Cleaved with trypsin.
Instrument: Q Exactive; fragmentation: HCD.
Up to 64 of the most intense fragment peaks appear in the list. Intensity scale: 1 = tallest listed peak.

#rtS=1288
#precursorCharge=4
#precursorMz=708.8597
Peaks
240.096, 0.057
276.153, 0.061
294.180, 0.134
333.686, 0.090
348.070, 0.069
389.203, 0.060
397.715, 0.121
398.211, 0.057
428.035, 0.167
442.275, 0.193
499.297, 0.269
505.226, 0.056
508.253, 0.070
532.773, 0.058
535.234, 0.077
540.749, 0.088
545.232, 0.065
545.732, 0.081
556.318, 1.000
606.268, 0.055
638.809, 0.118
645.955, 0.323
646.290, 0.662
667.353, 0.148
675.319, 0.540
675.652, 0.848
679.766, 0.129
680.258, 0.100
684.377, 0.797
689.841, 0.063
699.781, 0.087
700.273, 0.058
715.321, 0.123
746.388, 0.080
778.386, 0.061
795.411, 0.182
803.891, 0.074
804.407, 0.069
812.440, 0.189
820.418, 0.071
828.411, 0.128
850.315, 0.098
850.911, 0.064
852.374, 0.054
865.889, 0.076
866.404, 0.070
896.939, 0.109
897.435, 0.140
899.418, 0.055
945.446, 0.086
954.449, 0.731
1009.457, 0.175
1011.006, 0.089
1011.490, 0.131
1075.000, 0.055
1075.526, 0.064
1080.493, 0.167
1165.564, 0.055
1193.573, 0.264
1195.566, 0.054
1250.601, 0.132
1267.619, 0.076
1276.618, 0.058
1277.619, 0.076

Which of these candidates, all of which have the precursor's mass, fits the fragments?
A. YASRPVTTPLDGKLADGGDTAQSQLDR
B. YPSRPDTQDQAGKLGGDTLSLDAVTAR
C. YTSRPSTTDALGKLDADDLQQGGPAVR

Choice C (YTSRPSTTDALGKLDADDLQQGGPAVR).

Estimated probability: 99%
Assigned peaks: 556.318 [y6], 684.377 [y7], 954.449 [b18^2+], 499.297 [y5], 1193.573 [b11], 442.275 [y4], 812.440 [y8], 795.411 [y8-NH3], 1009.457 [b9], 1080.493 [b10], 667.353 [y7-NH3], 897.435 [b17^2+ 13C], 1250.601 [b12], 896.939 [b17^2+], 1011.006 [b19^2+], 540.749 [b10^2+], 945.446 [b18-H2O^2+], 746.388 [b14^2+], 820.418 [y16^2+], 508.253 [b4], 689.841 [b13^2+], 398.211 [y8-NH3^2+], 505.226 [b9^2+]